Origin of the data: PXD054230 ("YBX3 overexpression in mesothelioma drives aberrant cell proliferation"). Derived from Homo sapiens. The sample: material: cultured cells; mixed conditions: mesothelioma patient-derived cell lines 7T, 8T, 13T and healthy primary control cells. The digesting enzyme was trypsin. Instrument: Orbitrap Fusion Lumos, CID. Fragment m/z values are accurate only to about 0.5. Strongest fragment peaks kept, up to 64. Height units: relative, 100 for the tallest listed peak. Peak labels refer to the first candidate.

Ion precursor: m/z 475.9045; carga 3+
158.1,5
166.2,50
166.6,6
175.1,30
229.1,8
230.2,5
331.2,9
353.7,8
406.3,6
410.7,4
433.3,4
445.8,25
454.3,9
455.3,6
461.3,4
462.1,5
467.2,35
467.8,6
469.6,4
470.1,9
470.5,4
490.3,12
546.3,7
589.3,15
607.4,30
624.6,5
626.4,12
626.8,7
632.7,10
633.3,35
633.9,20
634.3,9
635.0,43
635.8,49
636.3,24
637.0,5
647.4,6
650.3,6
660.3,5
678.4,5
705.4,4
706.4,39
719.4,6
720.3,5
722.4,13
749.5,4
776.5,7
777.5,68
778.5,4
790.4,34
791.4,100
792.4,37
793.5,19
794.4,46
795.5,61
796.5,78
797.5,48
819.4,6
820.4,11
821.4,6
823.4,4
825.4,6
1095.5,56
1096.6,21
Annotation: y1 +R (175.1), y2 +R (331.2), y2²⁺ (166.2), b1 +(tmtpro)-Q (433.3), b2 +G (490.3), b3 +V (589.3), b4 +C(cam) (749.5), b7 +C(cam)AD (1095.5), b8²⁺ +R (626.4), y1-NH3 (158.1), y5-NH3 (660.3), precursor-H2O³⁺ (470.1), b7 iso1 (1096.6)
Possible peptides:
1. (tmtpro)-QGVC(cam)C(cam)ADRR | confident
Modifications: a TMTpro tag on the N-terminus, carbamidomethylation on C4 and carbamidomethylation on C5
Chemical formula: C49[13C]7H97N19[15N]2O18S2
Cleavages seen: 6 of 8
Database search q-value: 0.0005
Species: Homo sapiens
Measured neutral mass: 1424.692 Da